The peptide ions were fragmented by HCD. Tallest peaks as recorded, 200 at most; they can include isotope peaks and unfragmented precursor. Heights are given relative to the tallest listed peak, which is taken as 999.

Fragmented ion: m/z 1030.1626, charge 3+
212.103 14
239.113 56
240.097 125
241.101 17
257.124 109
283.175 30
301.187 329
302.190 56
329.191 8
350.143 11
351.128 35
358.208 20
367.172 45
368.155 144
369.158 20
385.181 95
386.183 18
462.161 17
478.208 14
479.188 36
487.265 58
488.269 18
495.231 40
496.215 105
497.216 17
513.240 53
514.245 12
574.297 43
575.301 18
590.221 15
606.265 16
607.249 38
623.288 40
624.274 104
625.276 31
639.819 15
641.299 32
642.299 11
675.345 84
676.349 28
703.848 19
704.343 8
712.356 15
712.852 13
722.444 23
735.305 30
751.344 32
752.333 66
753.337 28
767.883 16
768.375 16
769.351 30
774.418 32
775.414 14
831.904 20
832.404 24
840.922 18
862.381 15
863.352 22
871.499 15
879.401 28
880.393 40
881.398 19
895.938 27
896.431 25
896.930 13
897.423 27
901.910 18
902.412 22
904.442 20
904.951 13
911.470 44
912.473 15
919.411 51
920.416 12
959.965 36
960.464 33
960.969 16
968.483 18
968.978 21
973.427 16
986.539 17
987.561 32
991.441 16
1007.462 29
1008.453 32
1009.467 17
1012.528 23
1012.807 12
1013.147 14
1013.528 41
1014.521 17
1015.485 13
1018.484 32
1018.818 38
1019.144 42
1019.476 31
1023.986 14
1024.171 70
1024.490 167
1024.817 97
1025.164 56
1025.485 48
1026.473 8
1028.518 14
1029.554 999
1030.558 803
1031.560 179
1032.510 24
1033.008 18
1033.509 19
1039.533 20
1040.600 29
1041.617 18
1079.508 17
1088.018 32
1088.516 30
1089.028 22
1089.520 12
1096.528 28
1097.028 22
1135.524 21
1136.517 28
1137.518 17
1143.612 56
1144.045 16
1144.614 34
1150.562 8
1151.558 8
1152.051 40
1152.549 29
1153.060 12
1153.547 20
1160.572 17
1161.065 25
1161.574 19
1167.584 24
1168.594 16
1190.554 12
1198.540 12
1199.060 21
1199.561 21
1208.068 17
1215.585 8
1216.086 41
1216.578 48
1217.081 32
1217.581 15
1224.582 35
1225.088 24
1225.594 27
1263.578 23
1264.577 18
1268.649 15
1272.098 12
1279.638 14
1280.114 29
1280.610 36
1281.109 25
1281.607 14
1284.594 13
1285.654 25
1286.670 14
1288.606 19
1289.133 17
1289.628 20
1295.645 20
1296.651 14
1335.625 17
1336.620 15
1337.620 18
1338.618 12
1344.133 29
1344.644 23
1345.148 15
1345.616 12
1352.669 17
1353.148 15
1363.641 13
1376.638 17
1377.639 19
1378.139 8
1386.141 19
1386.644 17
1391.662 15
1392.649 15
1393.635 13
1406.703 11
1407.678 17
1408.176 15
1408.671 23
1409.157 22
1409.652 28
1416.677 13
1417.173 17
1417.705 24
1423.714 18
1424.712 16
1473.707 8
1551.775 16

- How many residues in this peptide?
  The peptide is 25 residues long.

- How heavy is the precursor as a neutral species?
  3087.466 Da, obtained as 3 × (m/z − 1.00728).

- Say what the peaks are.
  301.187	y3
487.265	y4
574.297	y5
675.345	y6
774.418	y7
911.470	y8
1039.533	y9
1167.584	y10
1295.645	y11
1423.714	y12
712.356	y12++
1551.775	y13
904.442	y15++
968.483	y16++
1032.510	y17++
1096.528	y18++
1160.572	y19++
1224.582	y20++
1288.606	y21++
1352.669	y22++
1416.677	y23++
257.124	b2
385.181	b3
513.240	b4
641.299	b5
769.351	b6
897.423	b7
283.175	y3-H2O
1150.562	y10-NH3
639.819	y11-NH3++
1406.703	y12-NH3
703.848	y12-NH3++
767.883	y13-NH3++
831.904	y14-NH3++
895.938	y15-NH3++
959.965	y16-NH3++
1023.986	y17-NH3++
1088.018	y18-NH3++
1151.558	y19-H2O++
1152.051	y19-NH3++
1215.585	y20-H2O++
1216.086	y20-NH3++
1279.638	y21-H2O++
1280.114	y21-NH3++
1344.133	y22-NH3++
1407.678	y23-H2O++
239.113	b2-H2O
240.097	b2-NH3
367.172	b3-H2O
368.155	b3-NH3
495.231	b4-H2O
496.215	b4-NH3
623.288	b5-H2O
624.274	b5-NH3
751.344	b6-H2O
752.333	b6-NH3
879.401	b7-H2O
880.393	b7-NH3
1007.462	b8-H2O
1008.453	b8-NH3
1135.524	b9-H2O
1136.517	b9-NH3
1263.578	b10-H2O
1391.662	b11-H2O
1392.649	b11-NH3
1198.540	b19-H2O++
1199.060	b19-NH3++
1386.141	b22-NH3++
1024.171	precursor-H2O+++
1024.490	precursor-NH3+++
241.101	b2-NH3 isotope
302.190	y3 isotope
369.158	b3-NH3 isotope
386.183	b3 isotope
488.269	y4 isotope
497.216	b4-NH3 isotope
514.245	b4 isotope
575.301	y5 isotope
625.276	b5-NH3 isotope
642.299	b5 isotope
676.349	y6 isotope
704.343	y12-NH3++ isotope
712.852	y12++ isotope
753.337	b6-NH3 isotope
775.414	y7 isotope
832.404	y14-NH3++ isotope
881.398	b7-NH3 isotope
904.951	y15++ isotope
912.473	y8 isotope
960.464	y16-NH3++ isotope
960.969	y16-NH3++ 2nd isotope
968.978	y16++ isotope
1024.817	precursor-NH3+++ isotope
1033.008	y17++ isotope
1033.509	y17++ 2nd isotope
1088.516	y18-NH3++ isotope
1097.028	y18++ isotope
1137.518	b9-NH3 isotope
1152.549	y19-NH3++ isotope
1153.060	y19-NH3++ 2nd isotope
1161.065	y19++ isotope
1161.574	y19++ 2nd isotope
1168.594	y10 isotope
1199.561	b19-NH3++ isotope
1216.578	y20-NH3++ isotope
1217.081	y20-NH3++ 2nd isotope
1217.581	y20-NH3++ 3rd isotope
1225.088	y20++ isotope
1225.594	y20++ 2nd isotope
1264.577	b10-H2O isotope
1280.610	y21-NH3++ isotope
1281.109	y21-NH3++ 2nd isotope
1281.607	y21-NH3++ 3rd isotope
1296.651	y11 isotope
1344.644	y22-NH3++ isotope
1345.148	y22-NH3++ 2nd isotope
1386.644	b22-NH3++ isotope
1408.176	y23-H2O++ isotope
1408.671	y23-H2O++ 2nd isotope
1417.173	y23++ isotope
1424.712	y12 isotope

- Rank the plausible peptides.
  QQQQQQQQQQQQQQQQQHVTSWPGK - 99%

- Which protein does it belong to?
  Vascular endothelial zinc finger 1 (VEZF1, Q14119), residues 338 to 362.

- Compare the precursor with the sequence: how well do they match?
  The mass error is +1.3 ppm, as the calculated m/z is 1030.1612.

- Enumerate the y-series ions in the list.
  y3, y4, y5, y6, y7, y8, y9, y10, y11, y12, y13, y15, y16, y17, y18, y19, y20, y21, y22 and y23.

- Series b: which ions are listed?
  b2, b3, b4, b5, b6 and b7.